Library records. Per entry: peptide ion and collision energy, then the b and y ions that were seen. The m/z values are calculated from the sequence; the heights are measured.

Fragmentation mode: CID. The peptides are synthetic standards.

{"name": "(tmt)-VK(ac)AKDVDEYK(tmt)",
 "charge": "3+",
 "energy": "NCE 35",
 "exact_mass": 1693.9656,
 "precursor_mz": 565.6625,
 "mz_values": [250.176, 270.173, 285.694, 329.239, 349.742, 376.276, 392.208, 407.255, 441.742, 456.789, 499.344, 514.303, 539.339, 570.381, 578.824, 660.356, 668.382, 683.874, 698.476, 783.409, 813.503, 882.477, 912.572, 997.504, 1027.599],
 "intensity_values": [10, 10, 10, 40, 50, 560, 20, 440, 40, 650, 300, 1000, 830, 260, 80, 220, 640, 50, 160, 480, 80, 140, 30, 80, 10],
 "annotation": ["b2++", "y2++", "b3++", "b1", "b4++", "y1", "y4++", "b5++", "y5++", "b6++", "b2", "b7++", "y2", "b3", "b8++", "b9++", "y3", "y9++", "b4", "y4", "b5", "y5", "b6", "y6", "b7"]}

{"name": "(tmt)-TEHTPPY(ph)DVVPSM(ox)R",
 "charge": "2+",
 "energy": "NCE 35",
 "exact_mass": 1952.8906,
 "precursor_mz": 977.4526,
 "mz_values": [331.218, 409.186, 460.260, 506.239, 568.255, 580.246, 597.319, 605.308, 675.302, 679.297, 698.367, 704.376, 724.837, 773.363, 795.420, 812.347, 816.879, 819.403, 890.397, 892.473, 1062.433, 1135.502, 1159.485, 1250.529, 1256.538, 1349.598, 1357.586, 1448.666, 1494.645, 1545.719, 1623.687, 1779.786],
 "intensity_values": [50, 10, 210, 490, 20, 10, 290, 70, 30, 20, 900, 360, 20, 10, 30, 20, 20, 40, 60, 90, 10, 30, 90, 310, 1000, 80, 110, 650, 80, 10, 10, 40],
 "annotation": ["b1", "y3", "b2", "y4", "b7++", "y9++", "b3", "y5", "b9++", "y11++", "b4", "y6", "b10++", "b11++", "b5", "y13++", "b12++", "y7", "b13++", "b6", "y8", "b7", "y9", "b8", "y10", "b9", "y11", "b10", "y12", "b11", "y13", "b13"]}

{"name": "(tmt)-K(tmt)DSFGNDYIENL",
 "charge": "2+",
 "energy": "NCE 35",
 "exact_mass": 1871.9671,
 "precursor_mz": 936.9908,
 "mz_values": [554.314, 587.428, 611.827, 651.335, 693.359, 702.455, 749.901, 789.487, 814.422, 871.443, 880.405, 993.577, 1107.620, 1171.527, 1222.647, 1385.710, 1498.794, 1627.837],
 "intensity_values": [60, 40, 1000, 20, 580, 320, 500, 30, 690, 460, 70, 30, 40, 50, 160, 70, 70, 30],
 "annotation": ["b6++", "b1", "b7++", "y5", "b8++", "b2", "b9++", "b3", "b10++", "b11++", "y7", "b5", "b6", "y10", "b7", "b8", "b9", "b10"]}

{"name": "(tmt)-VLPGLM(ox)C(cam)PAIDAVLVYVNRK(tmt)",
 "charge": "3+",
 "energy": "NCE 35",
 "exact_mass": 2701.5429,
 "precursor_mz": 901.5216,
 "mz_values": [329.239, 376.276, 442.323, 646.420, 709.481, 745.488, 844.009, 856.516, 908.552, 924.024, 997.542, 1007.620, 1016.547, 1082.595, 1120.704, 1131.121, 1187.663, 1290.810],
 "intensity_values": [167, 111, 333, 222, 56, 56, 167, 111, 111, 111, 56, 111, 111, 56, 111, 1000, 278, 56],
 "annotation": ["b1", "y1", "b2", "y3", "b5", "y4", "y13++", "b6", "y5", "y14++", "y15++", "y6", "b7", "y17++", "y7", "y18++", "y19++", "y9"]}

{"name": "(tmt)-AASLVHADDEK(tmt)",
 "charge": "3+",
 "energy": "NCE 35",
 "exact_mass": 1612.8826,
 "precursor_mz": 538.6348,
 "mz_values": [301.207, 372.244, 376.276, 403.708, 404.748, 440.266, 459.276, 472.238, 497.780, 505.318, 521.772, 555.293, 572.361, 578.314, 619.814, 620.345, 621.830, 657.349, 671.429, 735.372, 806.409, 808.488, 943.468],
 "intensity_values": [10, 10, 220, 40, 850, 360, 90, 450, 350, 400, 50, 540, 270, 10, 100, 340, 70, 20, 1000, 560, 540, 60, 40],
 "annotation": ["b1", "b2", "y1", "y5++", "b6++", "b7++", "b3", "y6++", "b8++", "y2", "y7++", "b9++", "b4", "y8++", "b10++", "y3", "y9++", "y10++", "b5", "y4", "y5", "b6", "y6"]}

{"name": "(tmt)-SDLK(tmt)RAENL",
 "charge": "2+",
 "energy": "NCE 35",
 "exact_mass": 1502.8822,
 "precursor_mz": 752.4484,
 "mz_values": [317.202, 432.229, 451.789, 480.295, 529.840, 536.837, 545.313, 565.358, 594.351, 602.326, 629.880, 686.901, 902.571, 959.584, 1072.668, 1187.695],
 "intensity_values": [30, 390, 10, 110, 100, 900, 20, 120, 90, 40, 470, 1000, 40, 60, 320, 30],
 "annotation": ["b1", "b2", "b4++", "y6++", "b5++", "y7++", "b3", "b6++", "y8++", "y5", "b7++", "b8++", "b4", "y6", "y7", "y8"]}

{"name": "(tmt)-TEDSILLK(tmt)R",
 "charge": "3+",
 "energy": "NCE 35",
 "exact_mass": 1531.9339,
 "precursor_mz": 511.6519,
 "mz_values": [175.119, 323.234, 331.218, 379.776, 436.318, 460.260, 479.834, 537.348, 575.287, 601.869, 645.461, 662.319, 679.918, 758.545, 775.404, 888.488],
 "intensity_values": [40, 10, 20, 20, 10, 40, 1000, 50, 380, 20, 10, 70, 200, 10, 80, 30],
 "annotation": ["y1", "y3++", "b1", "y4++", "y5++", "b2", "y6++", "y7++", "b3", "y8++", "y3", "b4", "b8++", "y4", "b5", "b6"]}

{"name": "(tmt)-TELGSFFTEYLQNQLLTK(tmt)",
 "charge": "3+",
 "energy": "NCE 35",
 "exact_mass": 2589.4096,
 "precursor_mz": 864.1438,
 "mz_values": [331.218, 376.276, 460.260, 473.300, 477.323, 537.329, 573.345, 590.407, 593.871, 630.366, 675.403, 703.492, 717.398, 790.448, 831.550, 945.593, 1011.535, 1073.652, 1112.583, 1186.736, 1241.625, 1404.688, 1517.773, 1645.831],
 "intensity_values": [36, 571, 71, 71, 1000, 36, 143, 893, 36, 36, 71, 714, 143, 36, 321, 500, 179, 214, 71, 71, 357, 214, 143, 107],
 "annotation": ["b1", "y1", "b2", "y6++", "y2", "y7++", "b3", "y3", "y8++", "b4", "y9++", "y4", "b5", "y11++", "y5", "y6", "b7", "y7", "b8", "y8", "b9", "b10", "b11", "b12"]}

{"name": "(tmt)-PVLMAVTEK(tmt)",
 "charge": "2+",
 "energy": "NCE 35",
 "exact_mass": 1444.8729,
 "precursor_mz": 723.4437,
 "mz_values": [327.223, 376.276, 426.291, 505.318, 539.375, 606.366, 670.416, 705.434, 741.453, 776.472, 840.521, 907.512, 941.569, 1020.596, 1070.612, 1119.665],
 "intensity_values": [20, 580, 720, 320, 930, 880, 880, 610, 760, 920, 630, 1000, 240, 630, 220, 110],
 "annotation": ["b1", "y1", "b2", "y2", "b3", "y3", "b4", "y4", "b5", "y5", "b6", "y6", "b7", "y7", "b8", "y8"]}